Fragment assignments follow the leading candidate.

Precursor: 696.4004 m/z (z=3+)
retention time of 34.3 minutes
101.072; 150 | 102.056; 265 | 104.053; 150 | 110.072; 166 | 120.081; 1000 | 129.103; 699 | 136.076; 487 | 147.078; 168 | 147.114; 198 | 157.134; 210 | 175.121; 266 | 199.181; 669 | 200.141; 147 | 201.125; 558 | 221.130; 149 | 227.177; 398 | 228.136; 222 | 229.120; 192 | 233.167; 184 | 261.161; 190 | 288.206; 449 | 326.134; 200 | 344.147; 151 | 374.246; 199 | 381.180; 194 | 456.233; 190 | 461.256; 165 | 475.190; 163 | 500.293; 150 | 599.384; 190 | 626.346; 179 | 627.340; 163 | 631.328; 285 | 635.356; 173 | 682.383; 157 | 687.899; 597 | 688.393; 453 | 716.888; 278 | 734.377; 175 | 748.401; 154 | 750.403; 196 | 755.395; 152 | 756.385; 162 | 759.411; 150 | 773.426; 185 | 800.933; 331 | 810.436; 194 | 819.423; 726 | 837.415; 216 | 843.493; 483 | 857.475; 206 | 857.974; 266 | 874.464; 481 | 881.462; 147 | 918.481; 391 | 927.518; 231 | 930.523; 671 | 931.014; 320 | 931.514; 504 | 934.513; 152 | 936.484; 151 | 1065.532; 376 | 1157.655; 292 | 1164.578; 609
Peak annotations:
y1	147.114
y7	843.493
y14^2	750.403
y15^2	800.933
y16^2	857.475
y17^2	931.014
b2	227.177
b3	374.246
b9	930.523
b11	1157.655
y1-H2O	129.103
a2	199.181
internal GGI	228.136
Imm-Q	101.072
Imm-E	102.056
Imm-F	120.081
y16^2 M+1	857.974
y17^2 M+1	931.514
Putative peptide: LLFLTDGGINISPTLEQKK [probable]
Mass error: +5.7 ppm; Intensity explained: 38%; Cleavages seen: 8 of 18; Source protein: Phosphate acetyltransferase (DEACI_0827, A0A8S0WQP3); Taxon: Acididesulfobacillus acetoxydans; Residues the ladder does not order: D6-I9, N10-I11, P13-K18
Further peaks fit a co-eluting peptide: EVDMVMNLGWAK, charge 2, m/z 696.84; its peaks: b2 229.120, b3 344.147, y4 461.256, b4 475.190, y7 819.423

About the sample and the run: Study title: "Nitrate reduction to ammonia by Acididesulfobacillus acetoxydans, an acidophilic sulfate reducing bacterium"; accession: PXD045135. Sample organism: Acididesulfobacillus acetoxydans. For digestion, trypsin was used. For these measurements the instrument was Orbitrap Exploris 480 and fragmentation was done by HCD.